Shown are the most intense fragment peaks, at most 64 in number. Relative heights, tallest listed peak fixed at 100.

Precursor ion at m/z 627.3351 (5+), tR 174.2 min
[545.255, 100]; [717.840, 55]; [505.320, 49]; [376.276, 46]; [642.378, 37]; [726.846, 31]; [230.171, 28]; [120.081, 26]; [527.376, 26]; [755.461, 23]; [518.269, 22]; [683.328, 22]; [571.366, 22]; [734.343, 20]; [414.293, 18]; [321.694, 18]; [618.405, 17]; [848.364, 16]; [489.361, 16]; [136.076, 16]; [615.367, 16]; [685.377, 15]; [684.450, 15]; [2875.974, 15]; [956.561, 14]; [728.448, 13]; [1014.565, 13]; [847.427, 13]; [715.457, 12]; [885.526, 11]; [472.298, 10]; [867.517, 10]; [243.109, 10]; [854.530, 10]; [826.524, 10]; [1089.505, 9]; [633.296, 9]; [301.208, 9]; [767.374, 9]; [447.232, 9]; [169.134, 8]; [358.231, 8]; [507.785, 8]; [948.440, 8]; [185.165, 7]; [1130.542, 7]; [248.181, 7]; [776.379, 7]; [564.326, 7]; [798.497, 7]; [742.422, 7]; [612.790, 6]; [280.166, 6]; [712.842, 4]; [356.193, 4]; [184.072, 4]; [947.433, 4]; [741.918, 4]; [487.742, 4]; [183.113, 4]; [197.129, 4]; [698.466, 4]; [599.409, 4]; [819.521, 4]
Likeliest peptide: (tmt)-RMPC(cam)AEDYLSVVLNQLC(cam)VLHEK(tmt)
Match confidence: 99%
Chemical formula: C131[13C]8H228N34[15N]2O39S3; Calculated mass: 3131.6336 Da; Mass error: +1.8 ppm; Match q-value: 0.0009; Precursor neutral mass: 3131.639 Da; Order not fixed by the main ion series: R1-E6, Y8-L9, N14-Q15
Ions assigned: immonium Y = 136.076; cleaved tag = 230.171; internal NQ = 243.109; y3^2 = 321.694; internal LNQ = 356.193; y1 = 376.276; b6^2 = 487.742; y2 = 505.320; y6^2 = 507.785; b7^2 = 545.255; y7^2 = 564.326; y3 = 642.378; b9^2 = 683.328; y9^2 = 685.377; b10-18^2 = 717.840; b10^2 = 726.846; y10^2 = 741.918; y10^2+i = 742.422; y4 = 755.461; b11-18^2 = 767.374; b11^2 = 776.379; y5 = 854.530; y6 = 1014.565; b7 = 1089.505
Looks chimeric with: (tmt)-LEVINSFLTDASQGR (3+, m/z 627.01): y4 = 447.232; b2 = 472.298; y5 = 518.269; b3 = 571.366; y6 = 633.296; b4 = 684.450; y7 = 734.343; b5 = 798.497; y8 = 847.427; b6 = 885.526

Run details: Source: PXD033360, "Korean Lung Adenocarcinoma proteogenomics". The analysed material came from Homo sapiens. Experimental condition: material: lung tissue; clinical group: never-smoker lung adenocarcinoma without EGFR or ALK alteration; extract: tryptic peptides, high-pH reversed-phase fraction, global proteome; fraction: 23. Digestion: trypsin. Run on Q Exactive, fragmented with HCD.